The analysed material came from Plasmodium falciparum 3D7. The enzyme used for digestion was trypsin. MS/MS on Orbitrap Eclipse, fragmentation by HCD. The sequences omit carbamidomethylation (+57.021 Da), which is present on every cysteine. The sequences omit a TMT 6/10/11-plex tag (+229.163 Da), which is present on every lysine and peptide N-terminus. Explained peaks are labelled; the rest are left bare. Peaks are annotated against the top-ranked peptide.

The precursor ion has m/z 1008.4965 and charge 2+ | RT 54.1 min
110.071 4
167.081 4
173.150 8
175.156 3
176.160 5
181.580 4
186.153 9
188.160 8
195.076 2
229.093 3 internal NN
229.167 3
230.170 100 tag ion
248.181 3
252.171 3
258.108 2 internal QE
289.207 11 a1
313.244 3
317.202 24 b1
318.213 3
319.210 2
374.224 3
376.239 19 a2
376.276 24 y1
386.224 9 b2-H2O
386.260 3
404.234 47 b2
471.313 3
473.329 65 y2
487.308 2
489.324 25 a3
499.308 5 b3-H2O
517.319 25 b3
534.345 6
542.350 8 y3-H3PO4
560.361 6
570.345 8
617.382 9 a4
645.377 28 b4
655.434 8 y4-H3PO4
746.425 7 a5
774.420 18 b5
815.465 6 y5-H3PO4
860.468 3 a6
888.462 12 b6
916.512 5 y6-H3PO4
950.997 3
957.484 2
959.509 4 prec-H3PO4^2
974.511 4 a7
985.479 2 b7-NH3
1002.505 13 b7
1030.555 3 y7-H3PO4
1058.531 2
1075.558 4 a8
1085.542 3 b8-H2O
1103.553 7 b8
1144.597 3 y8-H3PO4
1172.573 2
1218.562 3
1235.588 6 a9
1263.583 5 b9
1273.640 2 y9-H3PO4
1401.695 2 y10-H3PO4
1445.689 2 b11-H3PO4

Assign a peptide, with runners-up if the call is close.
1. SSIQENNTCIS(ph)PK, 99%

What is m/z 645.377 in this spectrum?
m/z 645.377 is assigned as b4, that is, the first 4 residues (SSIQ), charge 1+.

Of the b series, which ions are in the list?
b1, b2, b3, b4, b5, b6, b7, b8 and b9.

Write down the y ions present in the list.
y1 and y2.

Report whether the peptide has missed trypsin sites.
Missed sites: 0.